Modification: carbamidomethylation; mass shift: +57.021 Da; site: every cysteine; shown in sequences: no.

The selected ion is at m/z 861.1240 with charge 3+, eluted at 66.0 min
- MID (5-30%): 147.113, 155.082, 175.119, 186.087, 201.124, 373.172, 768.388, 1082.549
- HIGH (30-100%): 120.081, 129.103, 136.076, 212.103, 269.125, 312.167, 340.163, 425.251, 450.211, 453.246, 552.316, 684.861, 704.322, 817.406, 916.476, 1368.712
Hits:
1. LSDGGVGLSVGSAIPGGGALVLGQEQDK, high
Modifications: none
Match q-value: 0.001
Protein's organism: Equus caballus
Order not shown by the fragments: L1-S2, D3-G4, G5-I14, P15-L20, G23-D27
Peak annotations: y1-H2O+ = 129.103, y1+ = 147.113, PG internal = 155.082, GQ internal = 186.087, b2+ = 201.124, PGG internal = 212.103, PGGG internal = 269.125, PGGGA internal = 340.163, b4+ = 373.172, PGGGAL internal = 453.246, y14++ = 684.861, y6+ = 704.322, b9-H2O+ = 768.388, y7+ = 817.406, y8+ = 916.476, b13-H2O+ = 1082.549, y14+ = 1368.712

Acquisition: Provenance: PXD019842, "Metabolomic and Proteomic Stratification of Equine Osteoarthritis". Taxonomy: Equus caballus. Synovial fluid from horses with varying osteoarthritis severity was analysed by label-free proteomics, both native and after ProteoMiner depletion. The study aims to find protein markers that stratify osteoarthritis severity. Sample details: material: synovial fluid; extract: ProteoMiner depleted. The peptides come from proteins digested with trypsin. MS instrument: Q Exactive.